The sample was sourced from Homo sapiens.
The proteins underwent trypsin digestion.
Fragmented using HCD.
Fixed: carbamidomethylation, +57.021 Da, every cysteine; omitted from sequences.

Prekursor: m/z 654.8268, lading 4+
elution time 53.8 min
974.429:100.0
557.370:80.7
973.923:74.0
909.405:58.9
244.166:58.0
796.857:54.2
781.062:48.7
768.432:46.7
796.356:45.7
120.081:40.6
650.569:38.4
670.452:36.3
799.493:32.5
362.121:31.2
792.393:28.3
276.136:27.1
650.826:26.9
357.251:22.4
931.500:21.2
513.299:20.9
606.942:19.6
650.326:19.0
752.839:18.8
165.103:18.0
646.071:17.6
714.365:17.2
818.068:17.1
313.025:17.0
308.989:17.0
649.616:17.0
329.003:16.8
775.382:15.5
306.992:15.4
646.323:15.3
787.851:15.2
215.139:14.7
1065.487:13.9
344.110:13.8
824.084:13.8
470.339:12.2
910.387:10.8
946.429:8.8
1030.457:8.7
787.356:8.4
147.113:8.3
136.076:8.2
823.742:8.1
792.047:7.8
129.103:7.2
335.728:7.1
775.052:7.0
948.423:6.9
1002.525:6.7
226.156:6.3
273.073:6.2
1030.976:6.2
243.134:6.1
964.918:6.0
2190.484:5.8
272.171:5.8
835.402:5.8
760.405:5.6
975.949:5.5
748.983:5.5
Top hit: FQSNHMDM(+15.99)VRIESPEEISLLPK
Conf.: about even
Other possibilities: FQSNHM(+15.99)DMVRIESPEEISLLPK - about even
Localization is not certain.
Protein: 5-formyltetrahydrofolate cyclo-ligase (MTHFS, P49914)
Position in protein: 85-106
Assigned peaks (best match): F immonium 120.081, y1-H2O 129.103, y1 147.113, internal IE-CO 215.139, y2-H2O 226.156, internal IE 243.134, y2 244.166, b2 276.136, y6(2+) 335.728, y3 357.251, y4 470.339, y9(2+) 513.299, y5 557.370, b16(3+) 649.616, prec-H2O(4+) 650.326, prec-NH3(4+) 650.569, prec-NH3(4+) isotope 650.826, y6 670.452, b12(2+) 752.839, y20(3+) 781.062, b13-H2O(2+) 787.356, b13-NH3(2+) 787.851, b13(2+) 796.356, b13(2+) isotope 796.857, y7 799.493, y21(3+) 823.742, b15(2+) 909.405, b16-H2O(2+) 964.918, b16(2+) 973.923, b16(2+) isotope 974.429, b17(2+) 1030.457